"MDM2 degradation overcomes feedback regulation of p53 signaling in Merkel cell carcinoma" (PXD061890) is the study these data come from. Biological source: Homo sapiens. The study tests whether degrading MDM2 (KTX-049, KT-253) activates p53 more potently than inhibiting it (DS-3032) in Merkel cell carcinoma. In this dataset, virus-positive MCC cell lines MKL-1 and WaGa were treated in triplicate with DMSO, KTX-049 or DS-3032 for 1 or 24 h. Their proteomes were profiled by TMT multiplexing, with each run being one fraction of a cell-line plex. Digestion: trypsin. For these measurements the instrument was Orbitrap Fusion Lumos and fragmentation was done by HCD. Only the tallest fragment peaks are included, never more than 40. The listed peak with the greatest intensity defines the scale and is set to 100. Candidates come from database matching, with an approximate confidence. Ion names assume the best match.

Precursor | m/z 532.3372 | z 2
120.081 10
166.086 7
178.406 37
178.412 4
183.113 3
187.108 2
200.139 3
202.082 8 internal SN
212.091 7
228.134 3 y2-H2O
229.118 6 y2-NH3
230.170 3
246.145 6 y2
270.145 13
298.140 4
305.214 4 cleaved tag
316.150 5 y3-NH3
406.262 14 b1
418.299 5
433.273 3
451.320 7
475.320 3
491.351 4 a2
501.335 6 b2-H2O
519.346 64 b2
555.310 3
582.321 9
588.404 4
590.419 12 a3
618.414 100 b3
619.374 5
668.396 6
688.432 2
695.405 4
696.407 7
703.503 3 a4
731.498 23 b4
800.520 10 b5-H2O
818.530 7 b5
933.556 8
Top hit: (+304.21)-TLVLSNL (confidence 0.98)
Theoretical neutral mass: 1062.6610 Da; Mass error: -1.0 ppm; Cleavages seen: 5 of 6; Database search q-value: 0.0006; Protein match: Nucleolin (NCL, P19338); Protein's organism: Homo sapiens; Order not fixed by the main ion series: N6-L7